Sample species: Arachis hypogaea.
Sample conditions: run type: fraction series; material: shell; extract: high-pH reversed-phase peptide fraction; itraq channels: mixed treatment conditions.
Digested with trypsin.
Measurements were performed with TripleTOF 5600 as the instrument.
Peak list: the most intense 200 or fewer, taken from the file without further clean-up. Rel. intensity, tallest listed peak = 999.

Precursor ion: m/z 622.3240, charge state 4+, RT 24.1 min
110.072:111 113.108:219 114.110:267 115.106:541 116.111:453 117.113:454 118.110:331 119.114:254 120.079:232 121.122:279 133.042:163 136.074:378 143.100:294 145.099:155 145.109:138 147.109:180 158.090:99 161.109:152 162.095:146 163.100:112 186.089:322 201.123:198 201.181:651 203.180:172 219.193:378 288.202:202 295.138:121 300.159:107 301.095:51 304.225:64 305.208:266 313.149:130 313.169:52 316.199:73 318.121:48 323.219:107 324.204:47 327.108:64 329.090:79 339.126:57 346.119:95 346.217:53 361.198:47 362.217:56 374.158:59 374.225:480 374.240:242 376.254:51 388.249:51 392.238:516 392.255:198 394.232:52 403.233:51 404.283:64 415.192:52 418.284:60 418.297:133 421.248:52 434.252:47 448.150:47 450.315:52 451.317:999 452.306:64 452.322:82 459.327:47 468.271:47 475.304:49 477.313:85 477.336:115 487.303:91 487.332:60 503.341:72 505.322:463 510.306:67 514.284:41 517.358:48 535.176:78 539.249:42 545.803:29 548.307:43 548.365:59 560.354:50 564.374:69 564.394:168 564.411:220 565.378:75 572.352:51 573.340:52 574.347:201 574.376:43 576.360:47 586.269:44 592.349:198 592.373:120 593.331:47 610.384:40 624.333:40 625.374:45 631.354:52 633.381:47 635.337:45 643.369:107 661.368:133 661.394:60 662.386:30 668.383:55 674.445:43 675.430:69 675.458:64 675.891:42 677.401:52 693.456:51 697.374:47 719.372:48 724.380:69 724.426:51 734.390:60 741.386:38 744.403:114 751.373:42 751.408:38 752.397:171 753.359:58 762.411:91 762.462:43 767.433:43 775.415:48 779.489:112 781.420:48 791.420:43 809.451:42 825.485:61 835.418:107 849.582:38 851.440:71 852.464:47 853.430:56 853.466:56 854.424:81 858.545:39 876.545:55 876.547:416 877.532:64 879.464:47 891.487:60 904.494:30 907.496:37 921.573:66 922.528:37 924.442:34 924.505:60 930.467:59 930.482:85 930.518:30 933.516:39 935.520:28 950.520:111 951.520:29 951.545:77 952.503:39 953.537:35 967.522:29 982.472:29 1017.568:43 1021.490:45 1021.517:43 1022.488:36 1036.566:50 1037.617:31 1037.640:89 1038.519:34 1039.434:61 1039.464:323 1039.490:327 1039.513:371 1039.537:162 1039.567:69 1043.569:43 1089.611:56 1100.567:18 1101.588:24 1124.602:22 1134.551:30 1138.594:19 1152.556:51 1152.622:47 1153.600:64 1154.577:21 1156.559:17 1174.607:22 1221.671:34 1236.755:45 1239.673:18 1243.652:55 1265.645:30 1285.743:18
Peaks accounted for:
m/z 451.317: y1 +K[iTRAQ8plex]
m/z 564.394: y2 +L
m/z 779.489: y4 +SQ
m/z 876.545: y5 +P
m/z 1036.566: y6 +C[Carbamidomethyl]
m/z 1221.671: y8 +GQ
m/z 724.426: y10²⁺ +II
m/z 392.238: b1 +[iTRAQ8plex]-S
m/z 505.322: b2 +I
m/z 592.349: b3 +S
m/z 752.397: b4 +C[Carbamidomethyl]
m/z 853.430: b5 +T
m/z 1039.513: b7 +AD
m/z 1265.645: b9 +II
m/z 674.445: y3-H2O
m/z 675.430: y3-NH3
m/z 762.462: y4-NH3
m/z 858.545: y5-H2O
m/z 1039.537: y16-NH3²⁺
m/z 574.347: b3-H2O
m/z 734.390: b4-H2O
m/z 835.418: b5-H2O
m/z 1021.490: b7-H2O
m/z 1134.551: b8-H2O
m/z 477.336: a2
m/z 564.374: a3
m/z 1243.652: parent²⁺
m/z 295.138: internal PSQ-H2O
m/z 313.149: internal PSQ
m/z 346.119: internal GQC[Carbamidomethyl]
m/z 448.150: internal C[Carbamidomethyl]TAD
m/z 133.042: imm C(cam)
m/z 305.208: intact tag
m/z 113.108: tag reporter
m/z 114.110: tag reporter
m/z 115.106: tag reporter
m/z 116.111: tag reporter
m/z 117.113: tag reporter
m/z 118.110: tag reporter
m/z 119.114: tag reporter
m/z 121.122: tag reporter
m/z 452.322: y1 isotope
m/z 1022.488: b7-H2O isotope
Best match: [iTRAQ8plex]-SISC[Carbamidomethyl]TADIIGQC[Carbamidomethyl]PSQLK[iTRAQ8plex] [high]
Mods: an iTRAQ 8-plex tag on the N-terminus, carbamidomethylation on C4, carbamidomethylation on C12 and an iTRAQ 8-plex tag on K17 | Chemical formula: C91[13C]14H180N28[15N]2O34S2 | Precursor error: -18.5 ppm | Intensity explained: 38% | Bonds covered: 12 of 16 | Neutral mass: 2485.267 Da | Order not fixed by the main ion series: A6-D7, G10-Q11, S14-Q15